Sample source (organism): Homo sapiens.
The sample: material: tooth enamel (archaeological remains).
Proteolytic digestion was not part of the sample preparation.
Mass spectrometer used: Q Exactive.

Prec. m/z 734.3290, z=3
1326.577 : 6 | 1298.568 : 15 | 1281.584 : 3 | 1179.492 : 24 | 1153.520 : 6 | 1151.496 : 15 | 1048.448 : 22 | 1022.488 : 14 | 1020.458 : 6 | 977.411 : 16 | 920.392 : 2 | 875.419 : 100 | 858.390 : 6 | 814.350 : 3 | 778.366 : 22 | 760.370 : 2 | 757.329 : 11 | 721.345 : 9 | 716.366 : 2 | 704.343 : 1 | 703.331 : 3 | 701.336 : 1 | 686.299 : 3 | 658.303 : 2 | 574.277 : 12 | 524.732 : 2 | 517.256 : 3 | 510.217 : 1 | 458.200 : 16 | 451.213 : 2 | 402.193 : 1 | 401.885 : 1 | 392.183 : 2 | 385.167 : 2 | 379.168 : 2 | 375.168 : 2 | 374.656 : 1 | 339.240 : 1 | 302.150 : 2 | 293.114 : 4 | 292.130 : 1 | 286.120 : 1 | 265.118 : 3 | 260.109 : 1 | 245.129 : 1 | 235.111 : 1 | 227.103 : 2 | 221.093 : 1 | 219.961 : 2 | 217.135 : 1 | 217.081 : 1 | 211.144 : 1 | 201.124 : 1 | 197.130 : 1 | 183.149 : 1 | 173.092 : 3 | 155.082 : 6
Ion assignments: y2 = 173.092, y5 = 517.256, y6 = 574.277, y7 = 721.345, y8 = 778.366, y9 = 875.419, y10 = 1022.488, y11 = 1153.520, y13 = 1281.584, b4 = 458.200, b6 = 686.299, b7 = 757.329, b7^2 = 379.168, b8 = 920.392, b9 = 977.411, b10 = 1048.448, b10^2 = 524.732, b11 = 1179.492, b15^2 = 814.350, y2-H2O = 155.082, y9-NH3 = 858.390, b4-NH3^2 = 221.093, a10 = 1020.458, a11 = 1151.496, internal FP-CO = 217.135, internal FP = 245.129, internal GAM = 260.109, internal AYG = 292.130, internal FPG = 302.150, internal GGMR = 402.193
Peptide call: GREDPMAYGAMFPGFGGMRPG (confidence 99%)
PTMs: none
Mass error: -0.0 ppm
Explained intensity: 83%
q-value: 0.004
From protein: Ameloblastin (AMBN, Q9NP70)
Location: 268-288
Order taken from the database: G1-D4, P5-M6, G17-R19, P20-G21